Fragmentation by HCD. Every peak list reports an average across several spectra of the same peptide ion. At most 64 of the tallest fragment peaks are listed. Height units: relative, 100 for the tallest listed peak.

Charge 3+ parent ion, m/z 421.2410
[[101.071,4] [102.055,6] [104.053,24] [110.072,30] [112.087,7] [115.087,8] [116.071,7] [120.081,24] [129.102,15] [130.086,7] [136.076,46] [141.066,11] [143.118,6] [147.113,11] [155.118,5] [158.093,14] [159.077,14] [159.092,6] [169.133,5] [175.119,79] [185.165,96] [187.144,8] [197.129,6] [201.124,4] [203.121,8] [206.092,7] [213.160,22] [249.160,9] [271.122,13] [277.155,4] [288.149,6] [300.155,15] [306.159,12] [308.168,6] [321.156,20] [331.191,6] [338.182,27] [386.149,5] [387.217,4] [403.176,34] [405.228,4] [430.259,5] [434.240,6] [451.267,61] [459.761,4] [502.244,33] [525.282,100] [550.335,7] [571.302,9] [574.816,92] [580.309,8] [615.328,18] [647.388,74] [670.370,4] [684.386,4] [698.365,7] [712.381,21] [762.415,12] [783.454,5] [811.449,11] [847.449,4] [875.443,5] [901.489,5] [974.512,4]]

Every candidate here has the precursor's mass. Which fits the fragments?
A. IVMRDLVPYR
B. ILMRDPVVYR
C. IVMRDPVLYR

C

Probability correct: 0.99
Interpreted peaks:
104.053 → Imm-M
112.087 → Imm-R-NH3
136.076 → Imm-Y
158.093 → y1-NH3
169.133 → int(PV-CO)
175.119 → y1
185.165 → a2
197.129 → int(PV)
213.160 → b2
249.160 → int(LY-CO)
277.155 → int(LY)
288.149 → int(MR)
308.168 → b5^2
321.156 → y2-NH3
338.182 → y2
387.217 → int(VMR)
403.176 → int(MRD)
434.240 → y3-NH3
451.267 → y3
459.761 → y7^2
502.244 → int(VMRD)
525.282 → y8^2
550.335 → y4
574.816 → y9^2
615.328 → b5
647.388 → y5
684.386 → a6
712.381 → b6
762.415 → y6
783.454 → a7
811.449 → b7
901.489 → y7-NH3